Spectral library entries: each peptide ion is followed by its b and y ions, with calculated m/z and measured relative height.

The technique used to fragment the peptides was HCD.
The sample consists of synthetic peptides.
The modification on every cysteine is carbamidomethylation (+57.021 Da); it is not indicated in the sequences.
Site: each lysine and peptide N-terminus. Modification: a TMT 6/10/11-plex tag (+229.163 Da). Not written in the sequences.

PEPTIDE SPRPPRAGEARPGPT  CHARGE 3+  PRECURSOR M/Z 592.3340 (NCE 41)
217.118 100 y2
274.140 29 y3
285.682 27 b3²⁺
317.202 75 b1
371.193 62 y4
460.785 16 b6²⁺
496.304 6 b7²⁺
570.356 15 b3
589.336 37 b9²⁺
598.331 61 y6
603.323 52 y12²⁺
624.854 30 b10²⁺
702.905 9 b11²⁺
729.900 17 y14²⁺
784.395 26 y8
855.432 53 y9

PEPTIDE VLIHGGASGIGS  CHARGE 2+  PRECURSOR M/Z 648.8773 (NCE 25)
163.071 1 y2
276.155 1 y3
329.239 2 b1
403.758 5 b6²⁺
420.209 4 y5
439.276 17 b7²⁺
442.323 2 b2
482.793 18 b8²⁺
511.303 77 b9²⁺
548.267 1 y7
555.407 9 b3
567.845 100 b10²⁺
596.356 49 b11²⁺
692.466 13 b4
742.348 3 y9
749.487 2 b5
806.509 2 b6
877.546 4 b7
964.578 1 b8
1021.599 1 b9

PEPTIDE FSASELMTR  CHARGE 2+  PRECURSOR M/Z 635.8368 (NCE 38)
175.119 97 y1
276.167 7 y2
377.239 26 b1
464.271 14 b2
520.291 40 y4
535.308 17 b3
622.340 25 b4
649.334 5 y5
736.366 9 y6
751.382 100 b5
807.403 11 y7
864.466 52 b6
894.435 36 y8
995.507 18 b7
1096.555 21 b8

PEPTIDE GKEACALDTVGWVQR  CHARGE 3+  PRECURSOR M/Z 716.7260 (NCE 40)
175.119 55 y1
287.192 8 b1
303.178 10 y2
322.728 4 b2²⁺
387.250 33 b3²⁺
402.246 11 y3
422.768 19 b4²⁺
502.784 57 b5²⁺
538.302 43 b6²⁺
588.325 8 y4
594.844 23 b7²⁺
644.450 2 b2
645.347 35 y5
652.358 100 b8²⁺
702.881 41 b9²⁺
744.415 19 y6
752.416 11 b10²⁺
780.926 34 b11²⁺
844.529 5 b4
845.463 84 y7
960.490 38 y8
987.530 9 b14²⁺
1004.560 5 b5
1073.574 17 y9
1075.597 9 b6
1144.611 13 y10
1188.681 3 b7
1303.708 6 b8
1304.642 11 y11
1375.679 12 y12
1404.756 3 b9
1504.721 5 y13
1560.846 2 b11

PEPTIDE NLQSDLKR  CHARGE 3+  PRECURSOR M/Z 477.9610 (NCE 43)
175.119 93 y1
266.692 5 y2²⁺
323.234 100 y3²⁺
344.213 74 b1
380.748 5 y4²⁺
424.264 5 y5²⁺
457.297 47 b2
544.835 12 y7²⁺
585.356 22 b3
645.461 6 y3
672.388 8 b4
787.415 47 b5
847.520 5 y5
900.499 8 b6
975.578 4 y6